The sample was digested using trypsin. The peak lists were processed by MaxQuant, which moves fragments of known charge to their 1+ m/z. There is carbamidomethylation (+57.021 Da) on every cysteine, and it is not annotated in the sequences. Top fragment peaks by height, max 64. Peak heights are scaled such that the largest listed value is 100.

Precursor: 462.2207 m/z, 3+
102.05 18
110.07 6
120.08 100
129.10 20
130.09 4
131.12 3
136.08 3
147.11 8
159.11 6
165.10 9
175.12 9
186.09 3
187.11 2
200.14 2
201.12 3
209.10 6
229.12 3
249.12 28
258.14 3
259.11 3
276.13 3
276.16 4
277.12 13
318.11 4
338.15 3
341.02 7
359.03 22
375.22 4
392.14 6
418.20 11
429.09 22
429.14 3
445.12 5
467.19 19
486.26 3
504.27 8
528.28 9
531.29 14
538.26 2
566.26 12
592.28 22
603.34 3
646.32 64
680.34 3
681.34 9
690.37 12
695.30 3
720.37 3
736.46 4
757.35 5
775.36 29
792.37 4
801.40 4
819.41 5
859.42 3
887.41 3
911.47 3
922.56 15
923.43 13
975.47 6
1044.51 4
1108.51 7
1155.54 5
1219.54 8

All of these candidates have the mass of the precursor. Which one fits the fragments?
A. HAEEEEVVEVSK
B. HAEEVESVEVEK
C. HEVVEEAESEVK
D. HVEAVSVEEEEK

B.

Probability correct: 90%
Identified fragments: y1+ at 147.11; y2+ at 276.16; y3+ at 375.22; y4+ at 504.27; y5+ at 603.34; y6+ at 690.37; y7+ at 819.41; b2+ at 209.10; b3+ at 338.15; b4+ at 467.19; b5+ at 566.26; b6+ at 695.30; y1-H2O+ at 129.10; y1-NH3+ at 130.09; y2-H2O+ at 258.14; y4-H2O+ at 486.26; y7-H2O+ at 801.40; a5+ at 538.26; immonium E at 102.05; immonium H at 110.07